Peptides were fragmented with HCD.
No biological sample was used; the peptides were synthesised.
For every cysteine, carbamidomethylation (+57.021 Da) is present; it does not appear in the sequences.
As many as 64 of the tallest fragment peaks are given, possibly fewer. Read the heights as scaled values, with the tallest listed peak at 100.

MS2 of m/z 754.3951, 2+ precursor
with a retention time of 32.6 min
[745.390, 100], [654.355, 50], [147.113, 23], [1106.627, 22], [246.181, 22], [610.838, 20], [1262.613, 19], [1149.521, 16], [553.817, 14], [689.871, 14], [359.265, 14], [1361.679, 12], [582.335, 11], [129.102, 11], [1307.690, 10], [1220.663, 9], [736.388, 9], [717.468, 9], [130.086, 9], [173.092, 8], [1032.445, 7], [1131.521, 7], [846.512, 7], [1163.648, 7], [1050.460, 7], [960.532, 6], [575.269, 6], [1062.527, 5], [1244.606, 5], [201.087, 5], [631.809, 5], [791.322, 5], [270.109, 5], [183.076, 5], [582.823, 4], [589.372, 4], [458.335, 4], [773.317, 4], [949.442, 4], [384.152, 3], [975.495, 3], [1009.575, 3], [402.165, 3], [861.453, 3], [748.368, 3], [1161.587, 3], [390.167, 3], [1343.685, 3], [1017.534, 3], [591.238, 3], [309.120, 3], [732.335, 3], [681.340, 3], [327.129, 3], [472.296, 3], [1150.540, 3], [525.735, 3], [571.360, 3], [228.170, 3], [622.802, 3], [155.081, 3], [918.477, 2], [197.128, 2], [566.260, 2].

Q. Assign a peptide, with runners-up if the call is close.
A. {"EASGGPYEKMVLVK": "secure, 99%"}

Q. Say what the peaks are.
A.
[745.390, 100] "p-H2O++", [654.355, 50] "y12++", [147.113, 23] "y1+", [1106.627, 22] "y9+", [246.181, 22] "y2+", [610.838, 20] "y11++", [1262.613, 19] "b12+", [1149.521, 16] "b11+", [553.817, 14] "y9++", [689.871, 14] "y13++", [359.265, 14] "y3+", [1361.679, 12] "b13+", [582.335, 11] "y10++", [129.102, 11] "y1-H2O+", [1307.690, 10] "y12+", [1220.663, 9] "y11+", [736.388, 9] "?", [717.468, 9] "y6+", [130.086, 9] "y1-NH3+", [173.092, 8] "a2+", [1032.445, 7] "b10-H2O+", [1131.521, 7] "b11-H2O+", [846.512, 7] "y7+", [1163.648, 7] "y10+", [1050.460, 7] "b10+", [960.532, 6] "?", [575.269, 6] "b11++", [1062.527, 5] "?", [1244.606, 5] "b12-H2O+", [201.087, 5] "b2+", [631.809, 5] "b12++", [791.322, 5] "b8+", [270.109, 5] "b3-H2O+", [183.076, 5] "b2-H2O+", [582.823, 4] "?", [589.372, 4] "y5+", [458.335, 4] "y4+", [773.317, 4] "b8-H2O+", [949.442, 4] "?", [384.152, 3] "b5-H2O+", [975.495, 3] "?", [1009.575, 3] "y8+", [402.165, 3] "b5+", [861.453, 3] "?", [748.368, 3] "int(PYEKMV)", [1161.587, 3] "?", [390.167, 3] "int(PYE)", [1343.685, 3] "b13-H2O+", [1017.534, 3] "?", [591.238, 3] "?", [309.120, 3] "?", [732.335, 3] "?", [681.340, 3] "b13++", [327.129, 3] "b4-H2O+", [472.296, 3] "int(KMVL)", [1150.540, 3] "?", [525.735, 3] "b10++", [571.360, 3] "?", [228.170, 3] "y2-H2O+", [622.802, 3] "b12-H2O++", [155.081, 3] "int(GP)", [918.477, 2] "?", [197.128, 2] "?", [566.260, 2] "b11-H2O++".